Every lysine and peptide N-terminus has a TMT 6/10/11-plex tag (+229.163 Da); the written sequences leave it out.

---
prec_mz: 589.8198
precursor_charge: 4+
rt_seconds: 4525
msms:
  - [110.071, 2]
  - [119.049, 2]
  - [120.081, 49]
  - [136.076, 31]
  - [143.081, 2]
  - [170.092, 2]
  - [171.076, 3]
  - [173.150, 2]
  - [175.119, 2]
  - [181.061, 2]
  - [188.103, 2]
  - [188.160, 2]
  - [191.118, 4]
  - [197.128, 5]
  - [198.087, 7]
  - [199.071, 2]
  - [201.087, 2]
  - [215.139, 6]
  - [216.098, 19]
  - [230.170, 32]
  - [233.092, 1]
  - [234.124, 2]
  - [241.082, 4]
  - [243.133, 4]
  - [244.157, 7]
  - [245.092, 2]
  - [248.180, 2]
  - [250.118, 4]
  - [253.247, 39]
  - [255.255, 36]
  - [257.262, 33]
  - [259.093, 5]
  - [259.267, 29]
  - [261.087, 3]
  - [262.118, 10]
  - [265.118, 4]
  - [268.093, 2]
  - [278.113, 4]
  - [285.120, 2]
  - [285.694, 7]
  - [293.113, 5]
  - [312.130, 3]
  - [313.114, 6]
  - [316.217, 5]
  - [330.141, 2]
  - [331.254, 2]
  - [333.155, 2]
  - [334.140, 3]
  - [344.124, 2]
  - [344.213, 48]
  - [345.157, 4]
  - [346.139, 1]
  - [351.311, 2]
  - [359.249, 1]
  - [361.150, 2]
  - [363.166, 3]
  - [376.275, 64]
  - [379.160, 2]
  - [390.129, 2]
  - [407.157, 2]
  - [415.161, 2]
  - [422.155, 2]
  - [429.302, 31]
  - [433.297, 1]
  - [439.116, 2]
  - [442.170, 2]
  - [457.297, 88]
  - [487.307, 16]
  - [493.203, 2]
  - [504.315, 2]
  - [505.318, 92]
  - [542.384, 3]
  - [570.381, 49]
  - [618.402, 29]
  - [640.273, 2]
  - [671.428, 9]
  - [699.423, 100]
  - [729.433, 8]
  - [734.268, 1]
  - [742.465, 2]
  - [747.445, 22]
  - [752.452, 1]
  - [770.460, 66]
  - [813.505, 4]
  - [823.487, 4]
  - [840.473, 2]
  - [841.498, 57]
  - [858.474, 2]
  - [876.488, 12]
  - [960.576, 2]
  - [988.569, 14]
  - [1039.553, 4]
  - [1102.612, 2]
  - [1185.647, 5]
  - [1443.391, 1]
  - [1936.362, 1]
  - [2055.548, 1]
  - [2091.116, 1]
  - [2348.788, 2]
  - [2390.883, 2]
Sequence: NILEAAFNTNYEEIEK
Confidence in the match: 99%
PTMs: only the fixed ones | Precursor error: +5.8 ppm | Share of listed intensity explained: 81% | Order not shown by the fragments: T9-N10
Annotation: 120.081 = imm. F, 136.076 = imm. Y, 143.081 = internal-AA, 188.103 = internal-NT-CO, 198.087 = internal-NT-H2O, 201.087 = internal-EA, 215.139 = internal-LE-CO, 216.098 = internal-NT, 230.170 = cleaved tag, 234.124 = internal-FN-CO, 241.082 = internal-EE-H2O, 243.133 = internal-LE, 244.157 = y2-H2O^2, 250.118 = internal-NY-CO, 259.093 = internal-EE, 262.118 = internal-FN, 265.118 = internal-YE-CO, 278.113 = internal-NY, 293.113 = internal-YE, 312.130 = internal-NTN-H2O, 316.217 = a1, 330.141 = internal-NTN, 333.155 = internal-AFN, 344.213 = b1, 345.157 = internal-FNT-H2O, 359.249 = y1-NH3, 361.150 = internal-TNY-H2O, 363.166 = internal-FNT, 376.275 = y1, 379.160 = internal-TNY, 407.157 = internal-NYE, 422.155 = internal-YEE, 429.302 = a2, 457.297 = b2, 487.307 = y2-H2O, 493.203 = internal-NTNY, 505.318 = y2, 542.384 = a3, 570.381 = b3, 618.402 = y3, 671.428 = a4, 699.423 = b4, 729.433 = y4-H2O, 742.465 = a5, 747.445 = y4, 752.452 = b5-H2O, 770.460 = b5, 813.505 = a6, 823.487 = b6-H2O, 841.498 = b6, 858.474 = y5-H2O, 876.488 = y5, 960.576 = a7, 988.569 = b7, 1039.553 = y6, 1102.612 = b8, 1185.647 = b9-H2O

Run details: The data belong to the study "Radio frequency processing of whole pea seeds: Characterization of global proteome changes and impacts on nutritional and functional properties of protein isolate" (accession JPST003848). The material is from Lathyrus oleraceus subsp. oleraceus. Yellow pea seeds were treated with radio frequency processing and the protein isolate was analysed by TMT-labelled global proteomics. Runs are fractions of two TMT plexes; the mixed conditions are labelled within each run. Conditions of this sample: material: seed protein isolate. Protease used: trypsin. Data were collected on Q Exactive.